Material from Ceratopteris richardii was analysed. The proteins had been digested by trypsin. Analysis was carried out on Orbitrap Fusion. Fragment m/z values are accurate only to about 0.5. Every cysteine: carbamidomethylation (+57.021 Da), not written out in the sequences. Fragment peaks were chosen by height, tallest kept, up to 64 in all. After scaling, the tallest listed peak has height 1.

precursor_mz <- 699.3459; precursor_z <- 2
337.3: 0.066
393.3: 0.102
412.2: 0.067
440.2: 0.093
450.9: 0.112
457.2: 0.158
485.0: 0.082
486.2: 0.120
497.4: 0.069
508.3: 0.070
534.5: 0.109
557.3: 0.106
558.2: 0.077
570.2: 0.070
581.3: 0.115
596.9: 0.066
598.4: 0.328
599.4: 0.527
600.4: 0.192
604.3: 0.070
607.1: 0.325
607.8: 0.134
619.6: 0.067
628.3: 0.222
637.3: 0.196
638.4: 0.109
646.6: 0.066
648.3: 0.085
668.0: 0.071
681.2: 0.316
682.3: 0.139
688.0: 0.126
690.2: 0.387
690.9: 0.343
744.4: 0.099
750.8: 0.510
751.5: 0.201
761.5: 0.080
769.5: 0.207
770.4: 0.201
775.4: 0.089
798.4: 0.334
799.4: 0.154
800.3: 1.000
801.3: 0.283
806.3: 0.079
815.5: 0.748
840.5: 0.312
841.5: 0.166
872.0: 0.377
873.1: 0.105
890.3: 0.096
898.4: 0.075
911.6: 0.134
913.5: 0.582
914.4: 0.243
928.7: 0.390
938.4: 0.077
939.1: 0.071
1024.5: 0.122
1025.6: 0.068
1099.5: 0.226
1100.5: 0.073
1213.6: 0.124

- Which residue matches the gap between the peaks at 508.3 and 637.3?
  Observed difference: 129.0. Matching residue: glutamate (E). Residue mass: 129.0.

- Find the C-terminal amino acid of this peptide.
  Arginine, symbol R.

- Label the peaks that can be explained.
  393.3 y3 +AFR, 508.3 y4 +D, 637.3 y5 +E, 800.3 y6 +Y, 913.5 y7 +I, 1099.5 y8 +W, 1213.6 y9 +N, 598.4 b5, 761.5 b6 +Y, 890.3 b7 +E, 581.3 b5-17, 744.4 b6-17, 457.2 y7^2+ or a4, 690.2 parent-18^2+, 638.4 y5 isotope, 801.3 y6 isotope, 914.4 y7 isotope, 1100.5 y8 isotope

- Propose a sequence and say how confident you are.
  ALNWIYEDAFR
Estimated probability: 99%
Other possibilities: none

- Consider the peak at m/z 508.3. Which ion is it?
  Identity of m/z 508.3: y4 - the last 4 residues (DAFR), charge 1+.

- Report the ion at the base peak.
  For m/z 800.3, the assignment is y6: the last 6 residues (YEDAFR), charge 1+.

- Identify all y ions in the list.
  y3, y4, y5, y6, y7, y8 and y9.